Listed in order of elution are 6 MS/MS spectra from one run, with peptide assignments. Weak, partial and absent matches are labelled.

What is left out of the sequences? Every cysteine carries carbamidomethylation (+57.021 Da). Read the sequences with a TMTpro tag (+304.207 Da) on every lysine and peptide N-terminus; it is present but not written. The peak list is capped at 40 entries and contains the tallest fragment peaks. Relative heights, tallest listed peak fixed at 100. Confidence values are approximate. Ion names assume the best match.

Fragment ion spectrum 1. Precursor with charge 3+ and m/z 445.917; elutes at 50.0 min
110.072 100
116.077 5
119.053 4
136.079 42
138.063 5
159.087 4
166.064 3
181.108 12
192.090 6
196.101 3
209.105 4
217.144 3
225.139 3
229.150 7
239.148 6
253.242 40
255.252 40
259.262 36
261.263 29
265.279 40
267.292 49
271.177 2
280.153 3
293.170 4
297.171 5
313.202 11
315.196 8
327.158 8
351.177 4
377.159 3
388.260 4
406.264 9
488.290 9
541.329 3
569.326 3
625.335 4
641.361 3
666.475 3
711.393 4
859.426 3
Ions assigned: nothing assigned
Proposed sequence: unassigned

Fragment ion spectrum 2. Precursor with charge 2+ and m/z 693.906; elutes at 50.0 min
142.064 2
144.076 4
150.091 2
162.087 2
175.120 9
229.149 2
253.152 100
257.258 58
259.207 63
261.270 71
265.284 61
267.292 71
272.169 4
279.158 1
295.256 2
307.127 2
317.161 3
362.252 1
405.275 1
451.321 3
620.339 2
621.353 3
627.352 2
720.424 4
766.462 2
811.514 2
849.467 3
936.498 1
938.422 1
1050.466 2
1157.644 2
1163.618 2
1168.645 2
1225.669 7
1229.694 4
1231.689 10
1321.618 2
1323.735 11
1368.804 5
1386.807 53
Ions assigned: 451.32 -> y_1, 766.46 -> y_4, 621.35 -> b_3, 720.42 -> b_4, 849.47 -> b_5, 936.50 -> b_6, 1386.81 -> p
Proposed sequence: TSQVESK
Conf.: toss-up, 50%

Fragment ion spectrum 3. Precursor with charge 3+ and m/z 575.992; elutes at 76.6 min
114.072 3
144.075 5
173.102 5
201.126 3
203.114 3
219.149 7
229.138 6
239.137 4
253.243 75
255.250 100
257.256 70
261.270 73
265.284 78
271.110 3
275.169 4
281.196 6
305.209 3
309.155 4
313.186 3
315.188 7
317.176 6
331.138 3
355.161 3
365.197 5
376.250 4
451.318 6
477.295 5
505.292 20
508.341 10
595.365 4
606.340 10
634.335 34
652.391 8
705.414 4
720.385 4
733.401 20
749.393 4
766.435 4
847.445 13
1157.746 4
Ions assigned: 451.32 -> y_1, 508.34 -> y_2, 595.37 -> y_3, 652.39 -> y_4, 766.44 -> y_5, 376.25 -> b_1, 505.29 -> b_2, 634.34 -> b_3, 733.40 -> b_4, 847.45 -> b_5, 477.30 -> a_2, 606.34 -> a_3
Proposed sequence: AEEVNLNGSGK
Conf.: near certain, 99%
PTMs: only the fixed ones
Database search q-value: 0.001
Stretches of unproven order: none

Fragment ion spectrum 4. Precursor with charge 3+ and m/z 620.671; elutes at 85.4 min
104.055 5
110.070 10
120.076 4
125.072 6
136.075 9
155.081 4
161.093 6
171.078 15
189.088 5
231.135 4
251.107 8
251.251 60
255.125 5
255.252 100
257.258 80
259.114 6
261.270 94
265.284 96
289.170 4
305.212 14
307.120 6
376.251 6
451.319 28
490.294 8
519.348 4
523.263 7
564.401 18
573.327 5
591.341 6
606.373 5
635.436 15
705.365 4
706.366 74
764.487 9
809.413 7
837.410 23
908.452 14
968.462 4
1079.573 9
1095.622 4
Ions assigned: 451.32 -> y_1, 564.40 -> y_2, 635.44 -> y_3, 764.49 -> y_4, 376.25 -> b_1, 490.29 -> b_2, 591.34 -> b_3, 706.37 -> b_4, 837.41 -> b_5, 908.45 -> b_6, 573.33 -> b_3-18, 809.41 -> a_5, 104.06 -> imm. M, 305.21 -> intact tag
Proposed sequence: ANTDMATSEALK
Conf.: near certain, 99%
PTMs: only the fixed ones
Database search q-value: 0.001
Stretches of unproven order: T7-S8

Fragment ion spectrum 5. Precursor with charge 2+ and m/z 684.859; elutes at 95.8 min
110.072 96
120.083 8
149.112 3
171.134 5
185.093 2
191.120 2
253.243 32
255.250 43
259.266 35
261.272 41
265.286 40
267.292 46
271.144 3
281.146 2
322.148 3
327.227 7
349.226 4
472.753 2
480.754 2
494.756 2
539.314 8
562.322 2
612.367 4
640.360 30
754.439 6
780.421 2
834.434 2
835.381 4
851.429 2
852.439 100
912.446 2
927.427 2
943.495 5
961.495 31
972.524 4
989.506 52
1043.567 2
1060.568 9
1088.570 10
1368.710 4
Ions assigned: 281.15 -> y_2, 539.31 -> b_2, 640.36 -> b_3, 852.44 -> b_5, 989.51 -> b_6, 1088.57 -> b_7, 834.43 -> b_5-18, 612.37 -> a_3, 1060.57 -> a_7, 1368.71 -> p, 110.07 -> imm. H, 120.08 -> imm. F
Proposed sequence: SFTPDHVVY
Conf.: very likely, 90%
PTMs: only the fixed ones
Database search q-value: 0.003
Stretches of unproven order: S1-F2, P4-D5, V8-Y9

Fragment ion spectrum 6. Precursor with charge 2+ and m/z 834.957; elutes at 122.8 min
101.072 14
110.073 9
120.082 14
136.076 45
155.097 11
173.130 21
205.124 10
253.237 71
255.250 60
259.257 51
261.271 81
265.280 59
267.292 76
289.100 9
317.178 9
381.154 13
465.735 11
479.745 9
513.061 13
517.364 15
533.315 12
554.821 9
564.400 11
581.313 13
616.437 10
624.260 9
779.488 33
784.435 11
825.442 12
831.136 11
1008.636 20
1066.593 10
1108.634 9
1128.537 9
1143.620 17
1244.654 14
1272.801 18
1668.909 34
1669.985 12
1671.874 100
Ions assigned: 517.36 -> b_2, 616.44 -> b_3, 779.49 -> b_4, 1108.63 -> b_7, 1668.91 -> p, 101.07 -> imm. Q, 136.08 -> imm. Y
Proposed sequence: VLVYNNTSIVQD
Conf.: long shot, 35%

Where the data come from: Biological source: Cricetulus griseus. Cell pellets lysed in RIPA, reduced/alkylated, on-bead trypsin digestion (KingFisher), TMTpro 16plex labeling, mixed, high-pH reversed-phase fractionation; nanoLC on Aurora C18 column with timsTOF Pro in DDA-PASEF positive mode. Experimental condition: run type: fraction series; strain: CHO-K1 GS; material: cells; extract: tryptic peptides, high pH reversed-phase fraction; fraction: fraction 2. The digestion used trypsin. The experiment used timsTOF Pro as its mass spectrometer.